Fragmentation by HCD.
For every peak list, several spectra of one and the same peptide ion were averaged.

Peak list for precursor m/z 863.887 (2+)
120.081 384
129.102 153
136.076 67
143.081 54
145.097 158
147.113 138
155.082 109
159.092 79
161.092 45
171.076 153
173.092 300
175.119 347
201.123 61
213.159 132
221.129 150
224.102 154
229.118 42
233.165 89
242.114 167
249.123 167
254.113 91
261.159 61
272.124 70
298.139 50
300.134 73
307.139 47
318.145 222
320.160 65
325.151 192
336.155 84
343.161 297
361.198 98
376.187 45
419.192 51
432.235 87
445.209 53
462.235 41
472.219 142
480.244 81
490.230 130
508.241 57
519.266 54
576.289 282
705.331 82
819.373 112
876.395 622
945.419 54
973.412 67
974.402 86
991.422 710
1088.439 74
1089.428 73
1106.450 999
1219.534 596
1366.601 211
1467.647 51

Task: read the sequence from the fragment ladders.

From precursor m/z 863.887 and charge 2+, the neutral mass comes to 1725.759 Da.

From a start of water plus a proton (19.018), the y ions read from the C-terminal end:
y1 175.119: +156.101 = R
y2 361.198: +186.079 = W
y3 432.235: +71.037 = A
y4 519.266: +87.031 = S
y5 576.289: +57.023 = G
y6 705.331: +129.042 = E
y7 819.373: +114.042 = N
y8 876.395: +57.022 = G
y9 991.422: +115.027 = a gap consistent with D
y10 1106.450: +115.028 = D
y11 1219.534: +113.084 = L/I
y13 1467.647: +248.113 = a gap, perhaps F + T
Step from the final y ion to the whole peptide (MH+): 259.12 = a gap, perhaps C + R, or K + M

From the N-terminus, the b series, with one proton (1.007) as its origin:
b2 173.092: +172.085 = a gap, perhaps A + T
b 508.241: +335.149 = an unassigned stretch

From b 173.092, y 1467.647 and the neutral mass: 87.03 = S

From these steps alone: [gap 172.085]S[gap 248.113]LD[gap 115.027]GNEGSAWR. L = Leu or Ile.

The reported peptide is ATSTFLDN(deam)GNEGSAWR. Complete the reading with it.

AT accounts for the 172.085 gap (calc. 172.085).
TF accounts for the 248.113 gap (calc. 248.116).
N(deam) accounts for the 115.027 gap (calc. 115.027).
Calculated mass 1725.759 Da; observed 1725.759 Da.

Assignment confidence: 99%
Fragment matches:
- y1, 175.119
- y2, 361.198
- y3, 432.235
- y4, 519.266
- y5, 576.289
- y6, 705.331
- y7, 819.373
- y8, 876.395
- y9, 991.422
- y10, 1106.450
- y11, 1219.534
- y13, 1467.647
- b2, 173.092
- b5, 508.241
- y9-H2O, 973.412
- y9-NH3, 974.402
- y10-H2O, 1088.439
- y10-NH3, 1089.428
- b2-H2O, 155.082
- b3-H2O, 242.114
- b4-H2O, 343.161
- b5-H2O, 490.230
- a2, 145.097
- a5, 480.244
- LD-CO internal, 201.123
- TF-CO internal, 221.129
- LD internal, 229.118
- FL-CO internal, 233.165
- TF internal, 249.123
- FL internal, 261.159
- STF-H2O internal, 318.145
- STF internal, 336.155
- FLD internal, 376.187
- imm F, 120.081
- imm W, 159.092